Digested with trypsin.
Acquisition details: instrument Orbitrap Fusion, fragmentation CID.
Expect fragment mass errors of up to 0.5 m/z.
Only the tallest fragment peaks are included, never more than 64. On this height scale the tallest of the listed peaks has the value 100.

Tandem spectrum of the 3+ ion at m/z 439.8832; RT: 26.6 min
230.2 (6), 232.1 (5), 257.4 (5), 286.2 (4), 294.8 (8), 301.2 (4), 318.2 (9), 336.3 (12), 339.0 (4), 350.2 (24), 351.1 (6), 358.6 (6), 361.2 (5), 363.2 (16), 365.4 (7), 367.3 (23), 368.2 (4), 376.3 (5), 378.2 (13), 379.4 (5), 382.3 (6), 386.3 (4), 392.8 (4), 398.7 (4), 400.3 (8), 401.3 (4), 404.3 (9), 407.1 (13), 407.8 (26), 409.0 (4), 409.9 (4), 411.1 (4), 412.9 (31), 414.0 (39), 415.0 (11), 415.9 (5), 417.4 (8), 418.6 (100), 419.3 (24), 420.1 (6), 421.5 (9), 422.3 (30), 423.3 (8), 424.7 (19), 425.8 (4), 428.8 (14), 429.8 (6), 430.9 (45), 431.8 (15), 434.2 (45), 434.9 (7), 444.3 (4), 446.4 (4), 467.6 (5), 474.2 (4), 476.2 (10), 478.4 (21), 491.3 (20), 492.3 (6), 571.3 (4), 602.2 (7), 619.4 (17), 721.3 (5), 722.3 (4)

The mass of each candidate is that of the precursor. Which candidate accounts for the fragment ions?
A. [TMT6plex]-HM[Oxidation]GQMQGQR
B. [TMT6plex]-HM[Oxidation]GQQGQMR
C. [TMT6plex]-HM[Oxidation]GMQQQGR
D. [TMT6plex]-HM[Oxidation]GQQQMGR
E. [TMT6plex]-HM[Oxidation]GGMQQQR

Selected: D, [TMT6plex]-HM[Oxidation]GQQQMGR.

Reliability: high
Explained peaks:
434.2,precursor-H2O^3
414.0,b5^2
350.2,b4^2
367.3,b1
478.4,b6^2
491.3,y4
619.4,y5
363.2,y3
476.2,y8^2
492.3,y4+i
232.1,y2
368.2,b1+i
571.3,b3